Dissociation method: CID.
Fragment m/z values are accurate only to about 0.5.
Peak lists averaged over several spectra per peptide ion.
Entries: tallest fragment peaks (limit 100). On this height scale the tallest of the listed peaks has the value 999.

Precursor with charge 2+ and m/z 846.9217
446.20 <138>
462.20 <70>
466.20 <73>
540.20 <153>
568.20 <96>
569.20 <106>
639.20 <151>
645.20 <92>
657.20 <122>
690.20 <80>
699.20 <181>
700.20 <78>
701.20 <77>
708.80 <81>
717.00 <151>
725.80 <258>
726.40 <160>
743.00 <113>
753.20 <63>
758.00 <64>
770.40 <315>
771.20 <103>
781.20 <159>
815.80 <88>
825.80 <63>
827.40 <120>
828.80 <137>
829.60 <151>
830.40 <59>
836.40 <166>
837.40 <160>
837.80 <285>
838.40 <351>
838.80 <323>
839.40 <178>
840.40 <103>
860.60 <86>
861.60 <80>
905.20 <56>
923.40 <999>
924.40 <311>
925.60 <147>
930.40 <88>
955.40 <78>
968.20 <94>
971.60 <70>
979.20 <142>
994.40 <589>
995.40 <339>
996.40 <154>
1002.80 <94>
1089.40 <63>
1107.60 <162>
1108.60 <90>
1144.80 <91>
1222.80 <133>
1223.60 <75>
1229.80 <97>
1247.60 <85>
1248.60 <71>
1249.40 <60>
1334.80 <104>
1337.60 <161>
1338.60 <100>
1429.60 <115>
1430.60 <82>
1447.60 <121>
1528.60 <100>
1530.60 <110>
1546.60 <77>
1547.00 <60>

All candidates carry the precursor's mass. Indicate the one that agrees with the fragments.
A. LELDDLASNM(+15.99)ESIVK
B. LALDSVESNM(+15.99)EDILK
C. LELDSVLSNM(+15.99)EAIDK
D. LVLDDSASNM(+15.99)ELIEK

Option A: LELDDLASNM(+15.99)ESIVK. A count of matched b and y ions gives 16 for A, 2 for B, 13 for C and 3 for D.

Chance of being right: 99%
Identified fragments:
mz,ion
446.20,y4
462.20,y8^2
568.20,b5-H2O
699.20,b6
700.20,b6+i
725.80,y13^2
770.40,b7
836.40,y7
837.80,precursor-H2O^2
838.80,precursor-NH3^2
923.40,y8
924.40,y8+i
971.60,b9
994.40,y9
995.40,y9+i
1089.40,y10-H2O
1107.60,y10
1108.60,y10+i
1247.60,b11
1248.60,b11+i
1337.60,y12
1338.60,y12+i
1429.60,b13-H2O
1447.60,b13
1528.60,b14-H2O
1546.60,b14